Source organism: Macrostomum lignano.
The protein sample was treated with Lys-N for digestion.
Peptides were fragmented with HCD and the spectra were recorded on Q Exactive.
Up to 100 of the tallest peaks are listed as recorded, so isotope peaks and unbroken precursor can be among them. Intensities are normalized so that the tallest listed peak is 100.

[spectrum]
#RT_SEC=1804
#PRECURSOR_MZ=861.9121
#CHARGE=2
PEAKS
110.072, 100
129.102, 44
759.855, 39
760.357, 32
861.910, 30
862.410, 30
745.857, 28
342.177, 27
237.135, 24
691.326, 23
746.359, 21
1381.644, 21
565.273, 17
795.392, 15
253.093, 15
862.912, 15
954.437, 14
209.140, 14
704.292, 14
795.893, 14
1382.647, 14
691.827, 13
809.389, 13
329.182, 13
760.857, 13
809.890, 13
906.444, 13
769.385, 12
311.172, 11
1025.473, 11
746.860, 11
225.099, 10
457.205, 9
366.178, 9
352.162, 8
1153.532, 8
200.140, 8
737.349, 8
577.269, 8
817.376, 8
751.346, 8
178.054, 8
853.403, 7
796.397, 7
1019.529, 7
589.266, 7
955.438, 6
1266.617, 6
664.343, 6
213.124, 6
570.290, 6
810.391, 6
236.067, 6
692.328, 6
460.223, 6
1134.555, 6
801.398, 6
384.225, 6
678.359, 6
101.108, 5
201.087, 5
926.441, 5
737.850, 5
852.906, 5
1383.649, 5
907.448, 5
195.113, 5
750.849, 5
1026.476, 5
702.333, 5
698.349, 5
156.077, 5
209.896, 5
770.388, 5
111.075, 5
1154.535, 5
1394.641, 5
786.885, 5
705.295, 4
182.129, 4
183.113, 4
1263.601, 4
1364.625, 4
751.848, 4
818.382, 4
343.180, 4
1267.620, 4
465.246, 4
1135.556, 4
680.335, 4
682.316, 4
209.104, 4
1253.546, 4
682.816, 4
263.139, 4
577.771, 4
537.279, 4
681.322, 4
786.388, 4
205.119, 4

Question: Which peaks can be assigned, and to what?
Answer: y2 +VS = 205.119, y3 +H = 342.177, y4 +D = 457.205, y5 +L = 570.290, y6 +Q = 698.349, y7 +A = 769.385, y8 +H = 906.444, y9 +L = 1019.529, y10 +D = 1134.555, y11 +E = 1263.601, y12 +M = 1394.641, b2 +KA = 200.140, b3 +E = 329.182, b4 +M = 460.223, b5 +E = 589.266, b6 +D = 704.292, b7 +L = 817.376, b8 +H = 954.437, b9 +A = 1025.473, b10 +Q = 1153.532, b10++ = 577.269, b11 +L = 1266.617, b12 +D = 1381.644, b12++ = 691.326, b13++ +H = 759.855, b14++ +V = 809.389, y6-H2O = 680.335, y6-NH3 = 681.322, b2-H2O = 182.129, b2-NH3 = 183.113, b3-H2O = 311.172, b12-NH3 = 1364.625, b12-H2O++ = 682.316, b13-H2O++ = 750.849, b13-NH3++ = 751.346, a1 = 101.108, a8 = 926.441, prec-H2O++ = 852.906, prec-NH3++ = 853.403, prec++ = 861.910, internal AE = 201.087, internal HA = 209.104, internal HV-CO = 209.140, internal DH-CO = 225.099, internal HV = 237.135, internal DH = 253.093, internal DHV = 352.162, internal DLH = 366.178, internal LDHV = 465.246, imm(H) = 110.072, imm(H) iso1 = 111.075, y3 iso1 = 343.180, b10++ iso1 = 577.771, b12-H2O++ iso1 = 682.816, b12++ iso1 = 691.827, b12++ iso2 = 692.328, b6 iso1 = 705.295, b13-NH3++ iso1 = 751.848, b13++ iso1 = 760.357, b13++ iso2 = 760.857, y7 iso1 = 770.388, b14++ iso1 = 809.890, b14++ iso2 = 810.391, b7 iso1 = 818.382, prec++ iso1 = 862.410, prec++ iso2 = 862.912, y8 iso1 = 907.448, b8 iso1 = 955.438, b9 iso1 = 1026.476, y10 iso1 = 1135.556, b10 iso1 = 1154.535, b11 iso1 = 1267.620, b12 iso1 = 1382.647, b12 iso2 = 1383.649

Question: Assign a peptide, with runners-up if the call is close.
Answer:
1. KAEMEDLHAQLDHVS	0.99